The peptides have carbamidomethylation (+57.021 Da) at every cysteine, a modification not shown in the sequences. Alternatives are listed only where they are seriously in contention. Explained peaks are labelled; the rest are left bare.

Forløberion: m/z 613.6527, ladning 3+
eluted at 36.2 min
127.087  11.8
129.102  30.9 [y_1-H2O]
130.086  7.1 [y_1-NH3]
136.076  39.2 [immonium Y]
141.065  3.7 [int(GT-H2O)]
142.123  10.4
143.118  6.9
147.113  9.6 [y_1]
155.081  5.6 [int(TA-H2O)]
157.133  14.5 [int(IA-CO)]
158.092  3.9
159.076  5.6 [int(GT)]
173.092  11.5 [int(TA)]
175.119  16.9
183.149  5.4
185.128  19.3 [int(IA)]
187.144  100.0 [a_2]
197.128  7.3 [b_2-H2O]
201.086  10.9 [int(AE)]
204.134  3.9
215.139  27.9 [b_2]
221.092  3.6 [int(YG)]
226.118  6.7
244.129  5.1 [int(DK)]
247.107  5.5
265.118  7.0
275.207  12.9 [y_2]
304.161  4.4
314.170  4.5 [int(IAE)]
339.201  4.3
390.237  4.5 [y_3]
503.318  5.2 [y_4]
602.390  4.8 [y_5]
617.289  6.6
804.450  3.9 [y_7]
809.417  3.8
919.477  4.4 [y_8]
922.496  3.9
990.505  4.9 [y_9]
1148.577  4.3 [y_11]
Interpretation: TIIAEYGTADSDVLDKK
Reliability: 0.99
Runners-up: none in contention
Mods: none
Error: +2.9 ppm
Matched intensity: 78%
Bond coverage: 10 of 16
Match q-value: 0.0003
Stretches of unproven order: T1-I2, I3-Y6, G7-T8, S11-D12

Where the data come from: The protease here was trypsin. The data were collected using HCD fragmentation.